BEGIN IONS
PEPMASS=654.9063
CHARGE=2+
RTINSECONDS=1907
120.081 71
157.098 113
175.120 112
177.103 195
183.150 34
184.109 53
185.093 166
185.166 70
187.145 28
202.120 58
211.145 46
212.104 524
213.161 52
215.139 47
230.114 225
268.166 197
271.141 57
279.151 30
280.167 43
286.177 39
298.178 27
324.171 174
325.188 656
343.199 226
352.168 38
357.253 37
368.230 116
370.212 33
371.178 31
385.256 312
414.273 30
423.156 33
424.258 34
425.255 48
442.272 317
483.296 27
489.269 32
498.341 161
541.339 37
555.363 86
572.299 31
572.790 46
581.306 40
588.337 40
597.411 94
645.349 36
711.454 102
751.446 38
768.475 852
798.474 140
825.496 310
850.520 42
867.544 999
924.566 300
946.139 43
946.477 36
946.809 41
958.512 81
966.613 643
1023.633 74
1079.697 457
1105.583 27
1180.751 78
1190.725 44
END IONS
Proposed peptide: [+57.0215]-ATLVVGNVLPLR (prob. 0.80)
Explained peaks: y1+ 175.120; y3+ 385.256; y4+ 498.341; y5+ 597.411; y6+ 711.454; y7+ 768.475; y8+ 867.544; y9+ 966.613; y10+ 1079.697; y11+ 1180.751; b2+ 230.114; b3+ 343.199; b4+ 442.272; b5+ 541.339; y3-NH3+ 368.230; y7-NH3+ 751.446; y8-NH3+ 850.520; b2-H2O+ 212.104; b3-H2O+ 325.188; b4-H2O+ 424.258; a2+ 202.120; a4+ 414.273; VG internal 157.098; LP-CO internal 183.150; LV-CO internal 185.166; TL-CO internal 187.145; LP internal 211.145; LV internal 213.161; TL internal 215.139; VGN internal 271.141; VVGN internal 370.212

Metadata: Sampled organism(s): Arabidopsis thaliana. Experimental condition: strain: Col-0; extract: anti-FLAG immunoprecipitation of pupylated proteins. Proteins were proteolysed with trypsin. Which instrument and fragmentation? Orbitrap Fusion Lumos and HCD.